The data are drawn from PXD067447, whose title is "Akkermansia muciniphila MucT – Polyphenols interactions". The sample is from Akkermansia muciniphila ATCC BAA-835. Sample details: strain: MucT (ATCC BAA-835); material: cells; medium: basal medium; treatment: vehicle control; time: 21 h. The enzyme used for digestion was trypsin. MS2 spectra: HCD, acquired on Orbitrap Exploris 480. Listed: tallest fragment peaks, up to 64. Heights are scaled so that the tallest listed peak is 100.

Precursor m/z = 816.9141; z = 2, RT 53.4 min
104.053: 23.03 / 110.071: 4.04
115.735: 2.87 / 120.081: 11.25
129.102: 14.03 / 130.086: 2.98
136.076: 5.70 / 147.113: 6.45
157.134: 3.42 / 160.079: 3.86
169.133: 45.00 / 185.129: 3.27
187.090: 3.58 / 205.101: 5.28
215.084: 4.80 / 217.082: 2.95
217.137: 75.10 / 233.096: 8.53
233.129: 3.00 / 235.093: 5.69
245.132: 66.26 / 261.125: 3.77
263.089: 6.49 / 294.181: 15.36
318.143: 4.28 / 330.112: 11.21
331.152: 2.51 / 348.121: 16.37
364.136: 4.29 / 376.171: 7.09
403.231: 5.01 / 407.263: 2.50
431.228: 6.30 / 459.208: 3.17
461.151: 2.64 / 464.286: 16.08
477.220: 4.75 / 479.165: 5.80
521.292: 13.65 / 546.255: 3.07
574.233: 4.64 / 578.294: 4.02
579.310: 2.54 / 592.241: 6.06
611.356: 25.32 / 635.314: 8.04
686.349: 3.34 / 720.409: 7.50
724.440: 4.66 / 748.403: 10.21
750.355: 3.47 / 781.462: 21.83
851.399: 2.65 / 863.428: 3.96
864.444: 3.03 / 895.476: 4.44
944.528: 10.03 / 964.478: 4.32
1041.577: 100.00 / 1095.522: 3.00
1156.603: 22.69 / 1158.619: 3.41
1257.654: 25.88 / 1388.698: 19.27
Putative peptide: LMMTDPYGIFGIFK 0.99
Monoisotopic mass: 1631.8092 Da; Precursor mass error: +2.7 ppm; Bond coverage: 12 of 13; From protein: Sel1 domain protein repeat-containing protein (Amuc_2163, B2UPU2); Protein's organism: Akkermansia muciniphila; Stretches of unproven order: L1-M2
Peak annotations:
104.053 imm(M)
120.081 imm(F)
129.102 y1-H2O
130.086 y1-NH3
136.076 imm(Y)
147.113 y1
205.101 int MT-CO
215.084 int MT-H2O
217.082 int TD
217.137 a2
233.096 int MT
233.129 int PY-CO
235.093 int MM-CO
245.132 b2
261.125 int PY
263.089 int MM
294.181 y2
318.143 int PYG
330.112 int MTD-H2O
348.121 int MTD
364.136 int MMT
376.171 b3
407.263 y3
431.228 int PYGI
459.208 b4-H2O
464.286 y4
477.220 b4
479.165 int MMTD
521.292 y9++
574.233 b5-H2O
578.294 int PYGIF
592.241 b5
611.356 y5
635.314 int PYGIFG
724.440 y6
781.462 y7
944.528 y8
1041.577 y9
1156.603 y10
1257.654 y11
1388.698 y12